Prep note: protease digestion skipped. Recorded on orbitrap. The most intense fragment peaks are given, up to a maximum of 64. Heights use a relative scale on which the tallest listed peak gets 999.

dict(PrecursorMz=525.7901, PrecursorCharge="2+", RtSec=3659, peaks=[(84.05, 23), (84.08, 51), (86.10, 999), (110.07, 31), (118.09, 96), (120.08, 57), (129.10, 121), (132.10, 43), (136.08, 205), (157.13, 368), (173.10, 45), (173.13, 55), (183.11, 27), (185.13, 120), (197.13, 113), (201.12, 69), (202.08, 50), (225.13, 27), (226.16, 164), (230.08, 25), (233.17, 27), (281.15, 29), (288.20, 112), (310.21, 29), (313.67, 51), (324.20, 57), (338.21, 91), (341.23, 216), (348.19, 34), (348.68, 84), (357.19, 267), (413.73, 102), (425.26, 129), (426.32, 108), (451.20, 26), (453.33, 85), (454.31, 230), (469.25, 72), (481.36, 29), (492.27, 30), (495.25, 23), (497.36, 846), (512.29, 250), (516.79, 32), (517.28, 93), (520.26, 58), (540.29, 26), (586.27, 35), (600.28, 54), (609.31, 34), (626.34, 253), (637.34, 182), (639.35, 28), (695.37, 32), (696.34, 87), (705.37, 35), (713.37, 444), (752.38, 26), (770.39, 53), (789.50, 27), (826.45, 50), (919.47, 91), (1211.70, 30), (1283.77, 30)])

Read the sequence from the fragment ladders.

The precursor at m/z 525.7901 with charge 2+ has a neutral mass of 1049.566 Da.

y ions read from the C-terminal end; the starting point is water plus a proton (19.018):
y1 132.10: +113.08 = L/I
y2 288.20: +156.10 = R
y3 425.26: +137.06 = H
y4 512.29: +87.03 = S
y5 626.34: +114.05 = N
y6 713.37: +87.03 = S
y7 826.45: +113.08 = L/I
Remainder from the last y ion to MH+: 224.12 = a stretch that the mass alone does not identify

For the b series, read from the N-terminus and start from a proton (1.007):
b ion 225.13: +224.12 = a stretch that the mass alone does not identify
b ion 338.21: +113.08 = L/I
b ion 919.47: +581.26 = a stretch that the mass alone does not identify
Gap between the last b ion and the whole peptide (MH+, less water): 113.09 = L/I

Together the steps give [224.12]LSNSHRL, with each open stretch written as its mass. L stands for leucine or isoleucine, which have the same mass.

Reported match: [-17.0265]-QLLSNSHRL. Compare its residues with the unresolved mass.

[-17.0265]-QL weighs 224.116, for the gap of 224.12.
Total: 1049.562 Da calculated, 1049.566 Da from the precursor.

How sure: very high, 99%
What each peak is: 86.10 (imm L/I) | 713.37 (y6) | 357.19 (y6++) | 626.34 (y5) | 512.29 (y4) | 425.26 (y3) | 197.13 (a2) | 288.20 (y2) | 413.73 (y7++) | 517.28 (p-NH3++) | 919.47 (b8) | 338.21 (b3) | 696.34 (y6-NH3) | 348.68 (y6-NH3++) | 201.12 (int. LS) | 173.13 (int. LS-CO) | 313.67 (y5++) | 826.45 (y7) | 202.08 (int. SN) | 132.10 (y1) | 348.19 (y6-H2O++) | 609.31 (y5-NH3) | 695.37 (y6-H2O) | 110.07 (imm H) | 310.21 (a3) | 183.11 (int. LS-H2O) | 225.13 (b2) | 84.05 (a1)